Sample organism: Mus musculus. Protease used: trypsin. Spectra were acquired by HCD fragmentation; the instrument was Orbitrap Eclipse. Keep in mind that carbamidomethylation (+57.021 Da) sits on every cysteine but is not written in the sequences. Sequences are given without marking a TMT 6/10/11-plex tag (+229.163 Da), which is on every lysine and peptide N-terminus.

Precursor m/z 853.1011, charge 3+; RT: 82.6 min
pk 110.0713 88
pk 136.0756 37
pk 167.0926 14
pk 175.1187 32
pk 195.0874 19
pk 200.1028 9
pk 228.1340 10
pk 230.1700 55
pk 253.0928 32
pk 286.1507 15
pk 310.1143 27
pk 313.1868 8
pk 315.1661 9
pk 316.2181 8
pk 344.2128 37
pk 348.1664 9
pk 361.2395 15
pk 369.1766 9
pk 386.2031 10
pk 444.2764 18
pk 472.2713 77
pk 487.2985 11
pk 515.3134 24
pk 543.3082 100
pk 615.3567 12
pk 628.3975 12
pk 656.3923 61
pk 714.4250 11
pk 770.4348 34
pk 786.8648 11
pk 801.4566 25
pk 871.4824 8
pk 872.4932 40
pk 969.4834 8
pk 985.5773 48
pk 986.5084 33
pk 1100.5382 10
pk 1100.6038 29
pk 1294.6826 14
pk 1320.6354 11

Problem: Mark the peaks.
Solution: 175.1187 (y1+ +R) | 487.2985 (y4+ +ALQ) | 615.3567 (y5+ +Q) | 714.4250 (y6+ +V) | 801.4566 (y7+ +S) | 872.4932 (y8+ +A) | 985.5773 (y9+ +L) | 1100.6038 (y10+ +D) | 1294.6826 (y12+ +GH) | 344.2128 (b1+ +N) | 472.2713 (b2+ +Q) | 543.3082 (b3+ +A) | 656.3923 (b4+ +L) | 770.4348 (b5+ +N) | 871.4824 (b6+ +T) | 986.5084 (b7+ +D) | 1320.6354 (b10+ +NYG) | 786.8648 (b12++ +HD) | 286.1507 (y2-NH3+) | 969.4834 (b7-NH3+) | 316.2181 (a1+) | 444.2764 (a2+) | 515.3134 (a3+) | 628.3975 (a4+) | 167.0926 (int GH-CO) | 195.0874 (int GH) | 200.1028 (int QA) | 228.1340 (int LN) | 253.0928 (int HD) | 310.1143 (int GHD) | 313.1868 (int QAL) | 315.1661 (int SVQ) | 386.2031 (int ASVQ) | 110.0713 (Imm-H) | 136.0756 (Imm-Y) | 230.1700 (cleaved tag)

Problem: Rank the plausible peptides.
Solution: NQALNTDNYGHDLASVQALQR
Certainty: 0.99

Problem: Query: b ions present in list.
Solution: b1, b2, b3, b4, b5, b6, b7, b10 and b12.

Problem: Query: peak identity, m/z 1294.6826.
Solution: The peak at m/z 1294.6826 is y12+: the last 12 residues (GHDLASVQALQR), charge 1+.

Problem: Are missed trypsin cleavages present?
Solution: No, none.